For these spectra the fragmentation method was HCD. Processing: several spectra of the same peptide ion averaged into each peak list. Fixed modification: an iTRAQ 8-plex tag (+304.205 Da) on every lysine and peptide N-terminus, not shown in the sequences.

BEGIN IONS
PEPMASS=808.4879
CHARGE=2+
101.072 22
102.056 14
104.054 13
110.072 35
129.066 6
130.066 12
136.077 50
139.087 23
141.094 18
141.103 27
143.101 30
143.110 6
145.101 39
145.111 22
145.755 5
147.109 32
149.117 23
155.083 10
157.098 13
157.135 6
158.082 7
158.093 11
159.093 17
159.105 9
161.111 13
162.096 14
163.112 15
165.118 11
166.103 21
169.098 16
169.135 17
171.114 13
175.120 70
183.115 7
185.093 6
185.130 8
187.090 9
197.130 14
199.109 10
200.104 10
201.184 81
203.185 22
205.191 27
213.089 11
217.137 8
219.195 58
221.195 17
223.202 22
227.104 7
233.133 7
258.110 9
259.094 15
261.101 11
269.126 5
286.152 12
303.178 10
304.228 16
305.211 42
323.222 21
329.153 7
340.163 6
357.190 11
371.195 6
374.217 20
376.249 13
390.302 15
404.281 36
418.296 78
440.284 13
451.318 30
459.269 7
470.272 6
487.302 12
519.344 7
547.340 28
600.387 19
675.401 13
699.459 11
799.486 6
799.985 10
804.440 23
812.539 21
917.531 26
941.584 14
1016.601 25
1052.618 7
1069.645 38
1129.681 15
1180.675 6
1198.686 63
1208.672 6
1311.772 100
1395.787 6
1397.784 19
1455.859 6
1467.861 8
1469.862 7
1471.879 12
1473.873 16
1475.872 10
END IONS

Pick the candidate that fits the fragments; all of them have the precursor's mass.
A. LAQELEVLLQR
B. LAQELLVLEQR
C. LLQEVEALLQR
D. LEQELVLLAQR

LEQELVLLAQR, candidate D.

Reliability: firm
Labelled peaks:
mz,ion
101.07,Imm-Q
102.06,Imm-E
158.09,y1-NH3
175.12,y1
286.15,y2-NH3
303.18,y2
305.21,tag ion
357.19,y3-NH3
371.20,internal-QEL
374.22,y3
390.30,a1
418.30,b1
470.27,y4-NH3
487.30,y4
519.34,a2
547.34,b2
600.39,y5
675.40,b3
699.46,y6
799.49,precursor-H2O^2+
799.99,precursor-NH3^2+
804.44,b4
812.54,y7
917.53,b5
941.58,y8
1016.60,b6
1052.62,y9-NH3
1069.65,y9
1129.68,b7
1180.68,y10-H2O
1198.69,y10